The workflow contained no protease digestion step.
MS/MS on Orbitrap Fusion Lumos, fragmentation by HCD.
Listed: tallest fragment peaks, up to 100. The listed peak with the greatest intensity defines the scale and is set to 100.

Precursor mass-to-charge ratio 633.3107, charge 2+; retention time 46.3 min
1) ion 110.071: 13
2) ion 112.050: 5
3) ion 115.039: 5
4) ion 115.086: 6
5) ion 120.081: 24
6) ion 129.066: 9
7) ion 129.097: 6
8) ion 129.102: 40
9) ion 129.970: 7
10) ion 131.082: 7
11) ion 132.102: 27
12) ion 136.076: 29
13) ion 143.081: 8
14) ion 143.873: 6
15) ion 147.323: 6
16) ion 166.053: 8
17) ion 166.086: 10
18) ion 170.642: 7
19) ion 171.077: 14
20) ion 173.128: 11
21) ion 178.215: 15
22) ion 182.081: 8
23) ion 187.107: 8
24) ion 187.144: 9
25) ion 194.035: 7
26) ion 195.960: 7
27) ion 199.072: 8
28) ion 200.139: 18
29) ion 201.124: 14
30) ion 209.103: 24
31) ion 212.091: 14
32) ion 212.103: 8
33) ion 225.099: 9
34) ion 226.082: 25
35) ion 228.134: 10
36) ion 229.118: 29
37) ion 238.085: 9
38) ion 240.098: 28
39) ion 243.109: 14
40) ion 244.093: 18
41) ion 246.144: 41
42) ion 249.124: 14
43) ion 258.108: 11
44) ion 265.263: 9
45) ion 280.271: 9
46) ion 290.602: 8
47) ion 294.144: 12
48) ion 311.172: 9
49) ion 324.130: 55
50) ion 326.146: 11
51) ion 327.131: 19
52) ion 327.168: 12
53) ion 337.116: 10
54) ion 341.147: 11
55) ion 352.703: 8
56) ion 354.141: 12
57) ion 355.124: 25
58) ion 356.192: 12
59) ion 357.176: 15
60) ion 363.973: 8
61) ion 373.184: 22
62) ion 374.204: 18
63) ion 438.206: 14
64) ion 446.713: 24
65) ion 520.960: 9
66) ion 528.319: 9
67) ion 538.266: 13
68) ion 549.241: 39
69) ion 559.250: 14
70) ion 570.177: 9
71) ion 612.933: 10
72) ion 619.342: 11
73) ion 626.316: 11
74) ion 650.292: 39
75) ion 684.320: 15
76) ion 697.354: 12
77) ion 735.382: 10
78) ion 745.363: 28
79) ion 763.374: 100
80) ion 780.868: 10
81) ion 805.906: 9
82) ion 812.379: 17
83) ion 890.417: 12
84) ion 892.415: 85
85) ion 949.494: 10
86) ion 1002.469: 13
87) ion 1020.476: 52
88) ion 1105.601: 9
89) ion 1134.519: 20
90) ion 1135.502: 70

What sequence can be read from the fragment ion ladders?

Taking the precursor at m/z 633.3107 with its charge of 2+, we get a neutral mass of 1264.607 Da.

y ladder from the C-terminus, baseline water + proton = 19.018:
y1 132.102: +113.084 = L/I
y2 246.144: +114.042 = N
y3 374.204: +128.060 = Q
From the last y ion to the intact peptide (MH+): 891.41 = a gap, not read here

b ladder (N-terminus first), start = proton (1.007):
b2 209.103: +208.096 = a gap that may be A + H (this step gives no order)
b3 324.130: +115.027 = D
b5 549.241: +225.111 = a gap that may be P + Q (this step gives no order)
b6 650.292: +101.051 = T
b7 763.374: +113.082 = L/I
b8 892.415: +129.041 = E
b9 1020.476: +128.061 = Q
b10 1134.519: +114.043 = N
From the last b ion to the whole peptide (MH+, less water): 113.08 = L/I

Together the steps give [208.096 Da]D[225.111 Da]TLEQNL, with each open stretch written as its mass. I and L are not distinguished.

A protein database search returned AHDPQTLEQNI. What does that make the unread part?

The gap of 208.096 is AH, calculated 208.096.
The gap of 225.111 is PQ, calculated 225.111.
The peptide's calculated mass is 1264.605 Da.

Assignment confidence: almost certain, 99%
Peak assignments: 763.37 b7 | 892.42 b8 | 324.13 b3 | 1020.48 b9 | 246.14 y2 | 650.29 b6 | 549.24 b5 | 229.12 y2-NH3 | 745.36 b7-H2O | 240.10 internal EQ-H2O | 132.10 y1 | 446.71 b8(2+) | 209.10 b2 | 373.18 b7-H2O(2+) | 1134.52 b10 | 374.20 y3 | 357.18 y3-NH3 | 559.25 b10-NH3(2+) | 243.11 internal QN | 1002.47 b9-H2O | 110.07 Imm-H | 697.35 internal PQTLEQ | 327.17 internal PQT | 356.19 y3-H2O | 258.11 internal EQ | 341.15 internal DPQ | 735.38 a7 | 228.13 y2-H2O